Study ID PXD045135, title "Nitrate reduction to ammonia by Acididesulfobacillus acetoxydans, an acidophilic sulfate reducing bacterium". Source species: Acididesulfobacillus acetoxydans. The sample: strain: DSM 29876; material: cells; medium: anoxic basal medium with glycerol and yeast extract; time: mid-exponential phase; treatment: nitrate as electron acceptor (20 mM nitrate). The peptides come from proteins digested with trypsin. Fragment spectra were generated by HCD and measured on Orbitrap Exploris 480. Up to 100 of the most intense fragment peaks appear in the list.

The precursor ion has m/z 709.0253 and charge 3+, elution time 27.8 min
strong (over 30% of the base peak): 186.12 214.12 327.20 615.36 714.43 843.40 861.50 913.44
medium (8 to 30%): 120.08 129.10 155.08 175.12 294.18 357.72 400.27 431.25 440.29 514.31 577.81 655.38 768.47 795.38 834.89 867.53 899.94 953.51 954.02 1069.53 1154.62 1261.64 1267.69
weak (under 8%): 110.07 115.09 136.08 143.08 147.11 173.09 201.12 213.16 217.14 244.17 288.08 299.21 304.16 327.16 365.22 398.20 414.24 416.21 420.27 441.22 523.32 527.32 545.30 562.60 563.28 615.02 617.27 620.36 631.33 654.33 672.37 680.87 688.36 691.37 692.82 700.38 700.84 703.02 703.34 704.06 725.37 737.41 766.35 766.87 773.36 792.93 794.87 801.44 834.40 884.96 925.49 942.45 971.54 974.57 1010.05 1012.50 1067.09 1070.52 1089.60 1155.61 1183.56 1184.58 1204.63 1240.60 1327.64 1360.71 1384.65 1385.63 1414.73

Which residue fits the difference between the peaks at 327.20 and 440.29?
It works out to 113.09, which fits leucine or isoleucine (L/I) (residue mass 113.08).

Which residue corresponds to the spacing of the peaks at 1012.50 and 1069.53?
A difference of 57.03 is observed; it matches glycine (G), residue mass 57.02.

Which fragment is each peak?
110.07 Imm-H; 120.08 Imm-F; 155.08 internal PG; 175.12 y1; 186.12 a2; 213.16 internal VL; 214.12 b2; 299.21 a3; 304.16 y2; 327.20 b3; 440.29 b4; 441.22 y3; 654.33 y5; 692.82 y14++; 703.02 precursor-H2O+++; 703.34 precursor-NH3+++; 725.37 y6; 766.35 y15++; 794.87 y16++; 795.38 y16++ iso1; 834.40 y17-H2O++; 834.89 y17-NH3++; 843.40 y17++; 899.94 y18++; 913.44 y8; 925.49 b10-NH3; 1012.50 y9; 1069.53 y10; 1183.56 y11; 1240.60 y12; 1384.65 y14

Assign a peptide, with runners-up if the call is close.
1. NVLLPGFGSGNGVGMANVHER: 0.99